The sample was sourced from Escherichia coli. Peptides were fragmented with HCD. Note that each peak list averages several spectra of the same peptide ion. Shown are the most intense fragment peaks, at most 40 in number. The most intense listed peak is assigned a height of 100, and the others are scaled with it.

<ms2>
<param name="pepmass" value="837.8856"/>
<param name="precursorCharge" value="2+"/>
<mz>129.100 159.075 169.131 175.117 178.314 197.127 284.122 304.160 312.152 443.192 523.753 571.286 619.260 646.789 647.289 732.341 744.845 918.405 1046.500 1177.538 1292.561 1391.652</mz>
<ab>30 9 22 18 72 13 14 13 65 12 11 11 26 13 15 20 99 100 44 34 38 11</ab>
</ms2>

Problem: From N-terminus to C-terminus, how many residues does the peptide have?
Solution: 15 residues in total.

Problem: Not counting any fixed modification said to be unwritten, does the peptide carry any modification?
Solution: No, none to report.

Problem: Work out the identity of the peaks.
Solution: y1 (175.12) | y2 (304.16) | y5 (619.26) | y6 (732.34) | y8 (918.41) | y9 (1046.50) | y9^2 (523.75) | y10 (1177.54) | y11 (1292.56) | y11^2 (646.79) | y13^2 (744.85) | b3 (284.12) | a2 (159.08) | int(PV-28) (169.13) | int(PV) (197.13) | int(PVD) (312.15) | int(PVDM) (443.19) | int(PVDMK) (571.29) | y11^2 M+1 (647.29)

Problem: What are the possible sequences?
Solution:
- GEPVDMKGEIGEEER - 99%

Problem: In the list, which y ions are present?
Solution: y1, y2, y5, y6, y8, y9, y10, y11 and y13.